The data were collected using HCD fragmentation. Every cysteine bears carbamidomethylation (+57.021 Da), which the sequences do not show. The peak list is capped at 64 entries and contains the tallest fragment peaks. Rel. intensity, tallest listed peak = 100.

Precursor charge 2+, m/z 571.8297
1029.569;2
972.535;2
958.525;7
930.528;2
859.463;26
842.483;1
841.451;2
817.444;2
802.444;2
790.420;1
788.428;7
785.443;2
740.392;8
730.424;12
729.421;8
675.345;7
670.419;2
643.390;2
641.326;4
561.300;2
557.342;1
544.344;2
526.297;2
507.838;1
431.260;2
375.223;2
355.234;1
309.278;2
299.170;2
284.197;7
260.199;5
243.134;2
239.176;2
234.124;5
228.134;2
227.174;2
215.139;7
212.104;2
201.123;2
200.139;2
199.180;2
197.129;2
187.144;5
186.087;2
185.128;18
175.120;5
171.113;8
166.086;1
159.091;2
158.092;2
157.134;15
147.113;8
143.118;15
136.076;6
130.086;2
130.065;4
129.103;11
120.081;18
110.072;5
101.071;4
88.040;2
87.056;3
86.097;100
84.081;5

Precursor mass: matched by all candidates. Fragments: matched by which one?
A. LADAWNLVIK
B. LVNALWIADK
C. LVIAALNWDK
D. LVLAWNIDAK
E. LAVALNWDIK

Answer: E

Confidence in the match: very high, 99%
Peak labels: 84.081 [imm(K-NH3)] | 86.097 [imm(L/I)] | 87.056 [imm(N)] | 88.040 [imm(D)] | 129.103 [y1-H2O] | 130.086 [y1-NH3] | 143.118 [internal AV-CO] | 147.113 [y1] | 157.134 [a2] | 159.091 [imm(W)] | 171.113 [internal AV] | 185.128 [b2] | 200.139 [internal LN-CO] | 228.134 [internal LN] | 260.199 [y2] | 284.197 [b3] | 299.170 [internal ALN] | 355.234 [b4] | 375.223 [y3] | 561.300 [y4] | 675.345 [y5] | 788.428 [y6] | 841.451 [y7-H2O] | 859.463 [y7] | 958.525 [y8] | 1029.569 [y9]